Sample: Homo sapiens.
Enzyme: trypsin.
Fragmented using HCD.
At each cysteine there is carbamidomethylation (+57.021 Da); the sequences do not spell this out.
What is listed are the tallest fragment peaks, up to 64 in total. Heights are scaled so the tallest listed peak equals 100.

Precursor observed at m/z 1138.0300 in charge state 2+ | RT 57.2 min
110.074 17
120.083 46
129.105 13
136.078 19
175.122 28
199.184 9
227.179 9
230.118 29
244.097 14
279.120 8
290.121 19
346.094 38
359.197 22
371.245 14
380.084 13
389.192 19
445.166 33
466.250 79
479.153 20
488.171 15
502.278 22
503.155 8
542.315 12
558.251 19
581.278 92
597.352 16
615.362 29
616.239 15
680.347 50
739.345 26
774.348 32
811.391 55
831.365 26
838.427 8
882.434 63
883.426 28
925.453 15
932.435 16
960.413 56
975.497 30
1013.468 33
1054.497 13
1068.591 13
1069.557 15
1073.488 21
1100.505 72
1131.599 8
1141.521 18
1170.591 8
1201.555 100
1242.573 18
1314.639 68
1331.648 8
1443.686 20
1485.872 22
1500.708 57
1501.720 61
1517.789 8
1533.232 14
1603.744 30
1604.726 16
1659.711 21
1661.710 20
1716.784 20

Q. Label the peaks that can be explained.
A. [(136.078, "imm Y"), (175.122, "y1"), (199.184, "internal LL-CO"), (227.179, "internal LL"), (290.121, "b3"), (389.192, "b4"), (466.250, "y3"), (502.278, "b5"), (581.278, "y4"), (597.352, "b6-H2O"), (615.362, "b6"), (680.347, "y5"), (811.391, "y6"), (882.434, "y7"), (1013.468, "y8"), (1100.505, "y9"), (1201.555, "y10"), (1314.639, "y11"), (1443.686, "y12"), (1500.708, "y13"), (1501.720, "y13 isotope")]

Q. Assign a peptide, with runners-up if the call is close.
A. TGMVLLCGEITSMAMVDYQR, good

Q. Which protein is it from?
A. S-adenosylmethionine synthase isoform type-1 (MAT1A, Q00266), residues 62 to 81.

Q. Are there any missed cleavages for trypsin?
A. No missed cleavages.